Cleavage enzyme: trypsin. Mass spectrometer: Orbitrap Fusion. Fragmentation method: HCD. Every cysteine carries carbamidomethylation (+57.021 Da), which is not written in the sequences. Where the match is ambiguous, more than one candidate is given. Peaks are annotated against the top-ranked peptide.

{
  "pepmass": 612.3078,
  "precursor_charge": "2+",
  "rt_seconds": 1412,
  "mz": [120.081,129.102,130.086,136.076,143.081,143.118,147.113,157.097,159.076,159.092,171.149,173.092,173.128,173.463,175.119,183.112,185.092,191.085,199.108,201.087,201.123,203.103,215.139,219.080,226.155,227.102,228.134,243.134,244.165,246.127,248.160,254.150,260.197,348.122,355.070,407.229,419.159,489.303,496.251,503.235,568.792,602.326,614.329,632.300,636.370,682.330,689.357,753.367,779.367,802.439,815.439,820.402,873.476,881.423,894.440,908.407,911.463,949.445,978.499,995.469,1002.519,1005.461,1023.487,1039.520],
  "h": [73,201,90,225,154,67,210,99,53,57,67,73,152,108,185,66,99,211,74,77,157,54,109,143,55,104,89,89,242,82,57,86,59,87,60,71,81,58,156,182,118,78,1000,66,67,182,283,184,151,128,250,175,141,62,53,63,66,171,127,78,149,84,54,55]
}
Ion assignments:
- imm F, 120.081
- y1-H2O, 129.102
- y1-NH3, 130.086
- y1, 147.113
- a2, 157.097
- b2, 185.092
- y2, 248.160
- y5, 489.303
- y10²⁺, 568.792
- y6, 636.370
- y8-NH3, 894.440
- y8, 911.463
- y9, 1039.520
Match: SPQQM[Oxidation]FGAITK
ID confidence: highly likely, 90%
Intensity explained: 15%
Bond coverage: 7 of 10
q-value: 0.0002
Order taken from the database: Q4-M5, G7-I9